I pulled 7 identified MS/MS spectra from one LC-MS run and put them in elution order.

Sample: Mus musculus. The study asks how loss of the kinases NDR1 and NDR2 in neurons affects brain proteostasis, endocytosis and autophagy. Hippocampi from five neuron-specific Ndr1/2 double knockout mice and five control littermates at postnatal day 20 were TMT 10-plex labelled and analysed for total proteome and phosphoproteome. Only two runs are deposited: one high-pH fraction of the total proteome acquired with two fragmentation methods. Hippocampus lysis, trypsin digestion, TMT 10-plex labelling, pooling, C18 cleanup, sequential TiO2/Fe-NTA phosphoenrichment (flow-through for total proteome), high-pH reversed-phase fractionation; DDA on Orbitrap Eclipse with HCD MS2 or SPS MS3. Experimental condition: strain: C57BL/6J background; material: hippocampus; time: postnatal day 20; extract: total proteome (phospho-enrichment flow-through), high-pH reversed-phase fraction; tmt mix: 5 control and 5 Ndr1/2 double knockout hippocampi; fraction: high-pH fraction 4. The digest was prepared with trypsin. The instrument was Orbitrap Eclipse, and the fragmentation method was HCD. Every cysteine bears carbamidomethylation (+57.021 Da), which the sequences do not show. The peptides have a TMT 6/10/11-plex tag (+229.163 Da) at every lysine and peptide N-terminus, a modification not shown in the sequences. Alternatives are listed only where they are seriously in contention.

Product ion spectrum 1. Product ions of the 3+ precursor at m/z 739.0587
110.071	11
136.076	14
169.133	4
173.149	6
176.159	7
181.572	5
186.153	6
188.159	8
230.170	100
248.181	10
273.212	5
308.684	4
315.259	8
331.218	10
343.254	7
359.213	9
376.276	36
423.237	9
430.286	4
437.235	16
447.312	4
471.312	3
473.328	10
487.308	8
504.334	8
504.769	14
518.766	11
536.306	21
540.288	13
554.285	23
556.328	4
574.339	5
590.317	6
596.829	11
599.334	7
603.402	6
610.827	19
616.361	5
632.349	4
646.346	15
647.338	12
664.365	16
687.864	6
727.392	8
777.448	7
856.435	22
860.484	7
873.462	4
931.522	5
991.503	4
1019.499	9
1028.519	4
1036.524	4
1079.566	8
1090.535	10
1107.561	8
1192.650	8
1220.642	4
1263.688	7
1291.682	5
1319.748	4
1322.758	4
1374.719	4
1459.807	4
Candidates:
1. ETRQEYALAM(ox)IQCK: 0.99
Marked peaks: 230.170 = whole tag, 376.276 = y1, 554.285 = b7^2, 856.435 = b5-NH3, 536.306 = y2, 610.827 = b8^2, 437.235 = b5^2, 664.365 = y3, 646.346 = b9^2, 136.076 = Imm-Y, 647.338 = y3-NH3, 518.766 = b6^2, 331.218 = a1, 1090.535 = b7-NH3, 1019.499 = b6-NH3, 359.213 = b1, 1079.566 = a7, 727.392 = b4-NH3, 1107.561 = b7, 1192.650 = a8, 777.448 = y4, 860.484 = y5-CH4SO, 599.334 = b3-NH3, 1263.688 = a9, 931.522 = y6-CH4SO, 616.361 = b3, 1291.682 = b9, 1220.642 = b8, 873.462 = b5, 1036.524 = b6, 1374.719 = b10-CH4SO, 308.684 = b3^2

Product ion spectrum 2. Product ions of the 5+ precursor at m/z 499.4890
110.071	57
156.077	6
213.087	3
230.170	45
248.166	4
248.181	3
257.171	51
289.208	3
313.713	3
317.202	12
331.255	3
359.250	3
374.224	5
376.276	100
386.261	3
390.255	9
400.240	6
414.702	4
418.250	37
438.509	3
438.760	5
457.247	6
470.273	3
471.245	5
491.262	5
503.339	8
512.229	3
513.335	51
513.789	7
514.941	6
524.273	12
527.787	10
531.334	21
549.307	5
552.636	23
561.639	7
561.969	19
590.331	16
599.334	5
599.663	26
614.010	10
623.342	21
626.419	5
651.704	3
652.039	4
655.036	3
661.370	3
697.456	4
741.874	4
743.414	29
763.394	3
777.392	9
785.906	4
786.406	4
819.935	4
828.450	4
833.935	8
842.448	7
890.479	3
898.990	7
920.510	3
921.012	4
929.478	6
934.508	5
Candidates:
1. STLPDADREREAILAIHK: 0.99
Marked peaks: 376.276 = y1, 110.071 = Imm-H, 513.335 = y2, 257.171 = y2^2, 230.170 = whole tag, 418.250 = b2, 743.414 = b5, 599.663 = b14^3, 623.342 = b15^3, 531.334 = b3, 561.969 = b13^3, 524.273 = b12^3, 317.202 = b1, 777.392 = b12-NH3^2, 390.255 = a2, 503.339 = a3, 833.935 = b13-NH3^2, 842.448 = b13^2, 898.990 = b14^2, 400.240 = b2-H2O, 929.478 = b7, 934.508 = b15^2, 626.419 = y3, 741.874 = b11-NH3^2, 697.456 = y4, 786.406 = b12^2 M+1, 785.906 = b12^2, 655.036 = y15^3, 470.273 = int. REAI, 890.479 = b14-NH3^2, 359.250 = y1-NH3, 289.208 = a1, 213.087 = int. PD, 313.713 = y3^2

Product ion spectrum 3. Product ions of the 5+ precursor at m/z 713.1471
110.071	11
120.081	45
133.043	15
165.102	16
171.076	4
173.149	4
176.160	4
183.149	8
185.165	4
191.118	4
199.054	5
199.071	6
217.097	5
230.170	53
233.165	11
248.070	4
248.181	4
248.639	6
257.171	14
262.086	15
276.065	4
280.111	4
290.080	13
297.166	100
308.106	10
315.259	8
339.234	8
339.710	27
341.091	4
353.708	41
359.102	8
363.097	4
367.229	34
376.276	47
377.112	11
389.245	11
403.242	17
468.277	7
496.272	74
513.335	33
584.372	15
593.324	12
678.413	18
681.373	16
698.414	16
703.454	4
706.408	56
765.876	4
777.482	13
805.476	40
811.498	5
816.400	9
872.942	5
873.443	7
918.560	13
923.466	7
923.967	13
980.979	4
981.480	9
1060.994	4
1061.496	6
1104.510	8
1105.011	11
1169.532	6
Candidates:
1. HEPLVLFCESCDTLTCRDCQLNAHK: 0.99
Marked peaks: 297.166 = b3^2, 496.272 = b2, 706.408 = b4, 230.170 = whole tag, 376.276 = y1, 120.081 = Imm-F, 353.708 = b4^2, 805.476 = b5, 367.229 = b1, 513.335 = y2, 678.413 = a4, 403.242 = b5^2, 698.414 = y4, 262.086 = int. TC, 584.372 = y3, 133.043 = Imm-C(cam), 257.171 = y2^2, 290.080 = int. CE, 923.967 = y13^2 M+1, 777.482 = a5, 918.560 = b6, 593.324 = b3, 1105.011 = y16^2 M+1, 110.071 = Imm-H, 377.112 = int. CES, 308.106 = int. FC, 816.400 = y11^2, 981.480 = y14^2 M+1, 359.102 = int. CES-H2O, 339.234 = a1, 1104.510 = y16^2, 923.466 = y13^2, 873.443 = y12^2 M+1, 468.277 = a2, 1061.496 = y15^2 M+1, 248.639 = b2^2, 811.498 = y5, 872.942 = y12^2, 248.070 = int. SC, 276.065 = int. CD, 980.979 = y14^2, 765.876 = y10^2, 1060.994 = y15^2, 363.097 = int. SCD, 280.111 = int. FC-CO

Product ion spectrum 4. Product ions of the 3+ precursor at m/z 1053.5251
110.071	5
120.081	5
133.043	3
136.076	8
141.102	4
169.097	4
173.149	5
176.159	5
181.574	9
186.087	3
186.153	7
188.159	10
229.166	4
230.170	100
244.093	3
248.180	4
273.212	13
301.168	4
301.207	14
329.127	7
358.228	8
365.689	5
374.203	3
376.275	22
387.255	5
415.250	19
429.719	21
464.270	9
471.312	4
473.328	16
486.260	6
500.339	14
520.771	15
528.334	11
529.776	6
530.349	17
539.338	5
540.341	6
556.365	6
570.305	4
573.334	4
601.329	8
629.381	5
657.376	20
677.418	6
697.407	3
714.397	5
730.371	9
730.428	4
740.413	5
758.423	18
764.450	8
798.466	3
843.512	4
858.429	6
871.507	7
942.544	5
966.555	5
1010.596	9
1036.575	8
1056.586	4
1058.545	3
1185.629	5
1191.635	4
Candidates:
1. AGGIETIANEYSDRCTPACVSFGPK: 0.99
Marked peaks: 230.170 = whole tag, 376.275 = y1, 657.376 = b5, 415.250 = b3, 758.423 = b6, 530.349 = y3, 473.328 = y2, 301.207 = b1, 500.339 = a4, 273.212 = a1, 528.334 = b4, 764.450 = y5, 136.076 = Imm-Y, 358.228 = b2, 329.127 = int. PAC, 871.507 = b7, 677.418 = y4, 740.413 = b6-H2O, 942.544 = b8, 629.381 = a5, 120.081 = Imm-F, 1185.629 = b10, 387.255 = a3, 1056.586 = b9, 843.512 = a7, 1191.635 = y9, 730.428 = a6, 133.043 = Imm-C(cam)

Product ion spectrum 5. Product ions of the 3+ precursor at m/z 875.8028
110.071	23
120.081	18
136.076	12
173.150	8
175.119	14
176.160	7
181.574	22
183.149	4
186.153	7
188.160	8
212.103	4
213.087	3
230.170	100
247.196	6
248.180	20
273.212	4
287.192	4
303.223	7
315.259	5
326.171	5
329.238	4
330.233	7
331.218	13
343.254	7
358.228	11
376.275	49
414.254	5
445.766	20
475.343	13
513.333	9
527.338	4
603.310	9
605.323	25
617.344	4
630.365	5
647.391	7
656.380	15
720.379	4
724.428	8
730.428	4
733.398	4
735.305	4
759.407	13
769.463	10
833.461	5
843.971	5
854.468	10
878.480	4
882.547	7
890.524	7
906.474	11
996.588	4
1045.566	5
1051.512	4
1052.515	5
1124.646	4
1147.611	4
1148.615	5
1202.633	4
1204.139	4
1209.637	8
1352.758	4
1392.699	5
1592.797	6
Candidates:
1. TM(ox)LELLNQLDGFDSRGDVK: 0.90
Marked peaks: 230.170 = whole tag, 376.275 = y1, 605.323 = y9^2, 445.766 = y6^2, 120.081 = Imm-F, 656.380 = b4-CH4SO, 475.343 = y2, 331.218 = b1, 854.468 = parent-CH4SO^3, 769.463 = b5-CH4SO, 1209.637 = y9, 303.223 = a1, 882.547 = b6-CH4SO, 890.524 = y6, 647.391 = y4, 833.461 = b5, 630.365 = y4-NH3, 414.254 = b2-CH4SO, 527.338 = b3-CH4SO, 996.588 = b7-CH4SO, 720.379 = b4, 1352.758 = b10-CH4SO, 1124.646 = b8-CH4SO

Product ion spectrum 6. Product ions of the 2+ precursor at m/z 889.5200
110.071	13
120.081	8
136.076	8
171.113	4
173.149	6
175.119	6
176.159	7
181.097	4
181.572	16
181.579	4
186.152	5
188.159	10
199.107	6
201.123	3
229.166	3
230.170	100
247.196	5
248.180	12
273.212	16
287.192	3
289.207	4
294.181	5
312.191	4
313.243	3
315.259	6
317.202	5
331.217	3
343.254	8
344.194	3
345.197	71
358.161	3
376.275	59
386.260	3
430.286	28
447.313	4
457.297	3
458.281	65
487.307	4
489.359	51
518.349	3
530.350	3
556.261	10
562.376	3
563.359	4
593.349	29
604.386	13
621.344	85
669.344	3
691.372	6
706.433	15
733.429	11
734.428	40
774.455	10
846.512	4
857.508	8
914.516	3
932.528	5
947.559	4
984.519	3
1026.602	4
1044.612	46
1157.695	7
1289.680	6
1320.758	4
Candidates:
1. DLYLPTIEDIK: 0.99
Marked peaks: 230.170 = whole tag, 621.344 = b3, 345.197 = b1, 458.281 = b2, 376.275 = y1, 489.359 = y2, 1044.612 = y7, 734.428 = b4, 593.349 = a3, 430.286 = a2, 706.433 = a4, 604.386 = y3, 733.429 = y4, 556.261 = int. PTIED, 136.076 = Imm-Y, 1157.695 = y8, 199.107 = int. PT, 1289.680 = b9, 317.202 = a1, 932.528 = b6, 294.181 = int. LPT-H2O, 171.113 = int. PT-CO, 846.512 = y5, 181.097 = int. PT-H2O, 1320.758 = y9, 312.191 = int. LPT, 947.559 = y6, 1026.602 = y7-H2O, 358.161 = int. IED, 914.516 = b6-H2O, 669.344 = int. PTIEDI

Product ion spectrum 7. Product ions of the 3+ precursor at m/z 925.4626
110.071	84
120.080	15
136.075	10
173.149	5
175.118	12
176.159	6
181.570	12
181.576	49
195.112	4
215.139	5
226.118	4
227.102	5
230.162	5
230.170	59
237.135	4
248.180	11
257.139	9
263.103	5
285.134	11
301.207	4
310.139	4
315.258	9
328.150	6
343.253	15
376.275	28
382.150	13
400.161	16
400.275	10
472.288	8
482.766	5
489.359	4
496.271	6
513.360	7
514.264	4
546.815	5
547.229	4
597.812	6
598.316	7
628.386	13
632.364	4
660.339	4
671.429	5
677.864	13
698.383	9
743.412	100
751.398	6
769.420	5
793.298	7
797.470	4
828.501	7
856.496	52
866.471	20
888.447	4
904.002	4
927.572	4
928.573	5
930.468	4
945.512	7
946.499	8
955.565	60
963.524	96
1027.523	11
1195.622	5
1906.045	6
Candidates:
1. LGIDDLVHFDFMDPPAPETLM(ox)R: 0.99
Marked peaks: 743.412 = b5, 963.524 = y9-CH4SO, 110.071 = Imm-H, 955.565 = b7, 230.170 = whole tag, 856.496 = b6, 866.471 = y8-CH4SO, 400.161 = int. HFD, 343.253 = b1, 120.080 = Imm-F, 677.864 = b10^2, 628.386 = b4, 175.118 = y1, 285.134 = int. HF, 1027.523 = y9, 400.275 = b2, 698.383 = y6-CH4SO, 315.258 = a1, 257.139 = int. HF-CO, 472.288 = y4-CH4SO, 828.501 = a6, 513.360 = b3, 328.150 = int. PET, 751.398 = b11^2, 215.139 = int. TL, 227.102 = int. PE, 263.103 = int. FD, 769.420 = y7-CH4SO, 546.815 = b8^2, 310.139 = int. DPP, 547.229 = int. HFDF, 514.264 = y9^2, 930.468 = y8, 927.572 = a7, 237.135 = int. VH, 195.112 = int. PP